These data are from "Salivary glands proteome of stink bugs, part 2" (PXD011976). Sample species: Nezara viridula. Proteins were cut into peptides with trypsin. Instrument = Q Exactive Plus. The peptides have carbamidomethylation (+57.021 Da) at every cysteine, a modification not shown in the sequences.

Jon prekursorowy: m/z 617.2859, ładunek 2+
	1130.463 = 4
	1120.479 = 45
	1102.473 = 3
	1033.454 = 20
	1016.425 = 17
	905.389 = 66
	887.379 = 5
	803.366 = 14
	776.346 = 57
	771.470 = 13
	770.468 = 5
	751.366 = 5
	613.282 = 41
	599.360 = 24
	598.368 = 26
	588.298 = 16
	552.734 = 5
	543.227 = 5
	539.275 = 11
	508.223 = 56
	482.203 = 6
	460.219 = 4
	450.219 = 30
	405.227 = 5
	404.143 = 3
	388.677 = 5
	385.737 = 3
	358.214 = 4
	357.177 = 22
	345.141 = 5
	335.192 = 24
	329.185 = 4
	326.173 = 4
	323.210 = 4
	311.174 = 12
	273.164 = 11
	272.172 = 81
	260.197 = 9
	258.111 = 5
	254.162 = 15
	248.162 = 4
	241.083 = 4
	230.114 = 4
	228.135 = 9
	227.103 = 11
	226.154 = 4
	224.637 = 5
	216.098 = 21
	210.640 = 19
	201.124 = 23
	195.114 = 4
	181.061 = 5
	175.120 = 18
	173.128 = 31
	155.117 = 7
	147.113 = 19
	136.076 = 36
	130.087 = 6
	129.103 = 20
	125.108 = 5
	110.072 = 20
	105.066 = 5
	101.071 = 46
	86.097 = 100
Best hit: LSQEYYDSTK
ID confidence: 0.99
Modifications: none; Chemical formula: C54H80N12O21; Monoisotopic mass: 1232.5561 Da; Mass error: +0.9 ppm; Matched intensity: 63%; Backbone bonds with an ion: 9 of 9; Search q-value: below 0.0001; Source protein: Uncharacterized protein (NEZAVI_LOCUS3229, A0A9P0GYF8); Precursor neutral mass: 1232.557 Da; Stretches of unproven order: none
Ion assignments: 86.097 [imm. L/I] | 101.071 [imm. Q] | 129.103 [y1-H2O] | 130.087 [y1-NH3] | 136.076 [imm. Y] | 147.113 [y1] | 173.128 [a2] | 201.124 [b2] | 216.098 [internal SQ] | 230.114 [internal QE-CO] | 248.162 [y2] | 258.111 [internal QE] | 311.174 [b3-H2O] | 329.185 [b3] | 335.192 [y3] | 345.141 [internal SQE] | 388.677 [y6++] | 450.219 [y4] | 508.223 [y8-H2O++] | 613.282 [y5] | 776.346 [y6] | 887.379 [y7-H2O] | 905.389 [y7] | 1016.425 [y8-NH3] | 1033.454 [y8] | 1102.473 [y9-H2O] | 1120.479 [y9]